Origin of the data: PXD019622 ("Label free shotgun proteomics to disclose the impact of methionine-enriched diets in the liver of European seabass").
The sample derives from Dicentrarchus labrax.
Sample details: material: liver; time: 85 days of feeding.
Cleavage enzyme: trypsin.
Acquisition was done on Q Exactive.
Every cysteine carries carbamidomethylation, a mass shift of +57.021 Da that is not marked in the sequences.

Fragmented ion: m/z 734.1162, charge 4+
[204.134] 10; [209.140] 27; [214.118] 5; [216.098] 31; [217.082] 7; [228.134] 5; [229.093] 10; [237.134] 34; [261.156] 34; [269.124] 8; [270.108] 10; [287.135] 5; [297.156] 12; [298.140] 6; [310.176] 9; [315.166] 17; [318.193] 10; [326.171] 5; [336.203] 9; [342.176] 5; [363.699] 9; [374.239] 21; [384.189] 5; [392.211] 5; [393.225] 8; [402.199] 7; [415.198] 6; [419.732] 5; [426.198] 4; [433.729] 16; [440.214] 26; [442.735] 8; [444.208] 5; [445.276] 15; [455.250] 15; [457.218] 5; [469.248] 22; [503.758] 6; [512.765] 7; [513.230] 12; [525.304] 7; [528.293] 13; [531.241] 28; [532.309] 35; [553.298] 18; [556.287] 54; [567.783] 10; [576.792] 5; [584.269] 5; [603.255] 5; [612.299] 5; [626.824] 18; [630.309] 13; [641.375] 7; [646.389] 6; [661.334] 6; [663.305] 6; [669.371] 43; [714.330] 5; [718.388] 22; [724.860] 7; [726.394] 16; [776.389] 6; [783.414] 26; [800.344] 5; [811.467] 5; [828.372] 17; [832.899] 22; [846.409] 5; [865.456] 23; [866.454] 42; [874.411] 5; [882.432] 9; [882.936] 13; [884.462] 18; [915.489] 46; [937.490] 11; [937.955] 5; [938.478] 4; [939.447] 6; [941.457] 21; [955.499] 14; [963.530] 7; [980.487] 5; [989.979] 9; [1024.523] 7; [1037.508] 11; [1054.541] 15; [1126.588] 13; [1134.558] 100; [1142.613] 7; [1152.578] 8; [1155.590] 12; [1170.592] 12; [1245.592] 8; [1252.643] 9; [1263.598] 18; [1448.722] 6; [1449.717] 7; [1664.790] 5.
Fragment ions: [(204.134, "y_2 +GK"), (261.156, "y_3 +G"), (374.239, "y_4 +L"), (445.276, "y_5 +A"), (532.309, "y_6 +S"), (718.388, "y_7 +W"), (865.456, "y_8 +F"), (980.487, "y_9 +D"), (1037.508, "y_10 +G"), (1134.558, "y_11 +P"), (567.783, "y_11(2+)"), (1263.598, "y_12 +E"), (1448.722, "y_14 +GK"), (724.860, "y_14(2+)"), (1664.790, "y_16 +SE"), (832.899, "y_16(2+)"), (882.432, "y_17(2+) +V"), (989.979, "y_19(2+) +SQ"), (237.134, "b_2 +HV"), (336.203, "b_3 +V"), (393.225, "b_4 +G"), (556.287, "b_5 +Y"), (669.371, "b_6 +L"), (726.394, "b_7 +G"), (363.699, "b_7(2+)"), (783.414, "b_8 +G"), (392.211, "b_8(2+)"), (884.462, "b_9 +T"), (442.735, "b_9(2+)"), (955.499, "b_10 +A"), (1170.592, "b_12 +SQ"), (1245.592, "y_12-18"), (937.955, "y_18-17(2+)"), (318.193, "b_3-18"), (866.454, "b_9-18"), (433.729, "b_9-18(2+)"), (937.490, "b_10-18"), (469.248, "b_10-18(2+)"), (1024.523, "b_11-18"), (512.765, "b_11-18(2+)"), (1152.578, "b_12-18"), (576.792, "b_12-18(2+)"), (626.824, "b_13-17(2+)"), (209.140, "a_2"), (528.293, "a_5"), (641.375, "a_6"), (216.098, "int SQ"), (217.082, "int SE"), (228.134, "int QV"), (269.124, "int ASQ-18"), (270.108, "int PGD"), (287.135, "int ASQ"), (297.156, "int SQV-18"), (315.166, "int SQV"), (402.199, "int SQVS"), (444.208, "int QVSE"), (603.255, "int PGDFW"), (882.936, "y_17(2+)+i"), (1449.717, "y_14+i")]
Top hit: HVVGYLGGTASQVSEGKEPGDFWSALGGK
Estimated probability: 99%
PTMs: none
Calculated mass: 2932.4355 Da
Precursor error: +0.1 ppm
Explained intensity: 70%
Cleavages seen: 23 of 28
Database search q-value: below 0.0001
Measured neutral mass: 2932.436 Da
Order taken from the database: H1-V2, S11-Q12, S14-E15, G16-K17, G28-K29